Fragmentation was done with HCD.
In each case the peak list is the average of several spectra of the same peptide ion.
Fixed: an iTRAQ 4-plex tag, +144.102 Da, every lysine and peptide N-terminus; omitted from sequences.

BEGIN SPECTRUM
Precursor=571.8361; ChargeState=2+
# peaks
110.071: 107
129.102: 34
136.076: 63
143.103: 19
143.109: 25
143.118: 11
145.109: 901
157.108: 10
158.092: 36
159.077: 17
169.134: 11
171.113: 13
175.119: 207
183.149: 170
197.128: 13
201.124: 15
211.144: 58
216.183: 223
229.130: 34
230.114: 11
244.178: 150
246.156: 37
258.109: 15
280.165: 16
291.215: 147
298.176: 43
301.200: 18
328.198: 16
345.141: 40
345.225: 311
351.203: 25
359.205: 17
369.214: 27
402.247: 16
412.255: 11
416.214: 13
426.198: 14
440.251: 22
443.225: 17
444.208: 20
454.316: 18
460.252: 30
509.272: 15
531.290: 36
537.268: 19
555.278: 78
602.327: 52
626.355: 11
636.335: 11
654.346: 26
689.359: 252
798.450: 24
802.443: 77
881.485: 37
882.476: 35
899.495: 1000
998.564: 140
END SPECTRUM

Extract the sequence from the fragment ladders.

The precursor appears at m/z 571.8361 with charge 2+; its neutral mass is 1141.658 Da.

The y ladder begins at 19.018 (water plus a proton) and is read from the C-terminus:
y1 175.119: +156.101 = R
y2 246.156: +71.037 = A
y3 345.225: +99.069 = V
y4 460.252: +115.027 = D
y5 531.290: +71.038 = A
y6 602.327: +71.037 = A
y7 689.359: +87.032 = S
y8 802.443: +113.084 = L/I
y9 899.495: +97.052 = P
From the final y ion to the full peptide (MH+): 243.17 = V with the terminal +144.10

b ladder, starting at 1.007 for a proton, read from the N-terminus:
b1 244.178: +243.171 = V with the terminal +144.10
b3 454.316: +210.138 = a gap, perhaps L/I + P
b ion 798.450: +344.134 = a gap that this step does not resolve
Last b ion to MH+ minus water: 326.20 = a gap that this step does not resolve

The peptide VPISAADVAR is the match, with a theoretical mass of 1141.658 Da. These steps cannot tell L from I.

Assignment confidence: confident, 99%
Interpreted peaks:
175.119,y1
246.156,y2
345.225,y3
460.252,y4
531.290,y5
602.327,y6
689.359,y7
802.443,y8
899.495,y9
244.178,b1
454.316,b3
798.450,b7
157.108,y1-H2O
158.092,y1-NH3
229.130,y2-NH3
328.198,y3-NH3
443.225,y4-NH3
881.485,y9-H2O
882.476,y9-NH3
216.183,a1
143.118,int(VA-CO)
159.077,int(SA)
171.113,int(VA)
183.149,int(PI-CO)
201.124,int(IS)
211.144,int(PI)
230.114,int(SAA)
258.109,int(AAD)
280.165,int(PIS-H2O)
298.176,int(PIS)
345.141,int(SAAD)
369.214,int(PISA)
440.251,int(PISAA)
555.278,int(PISAAD)
145.109,intact tag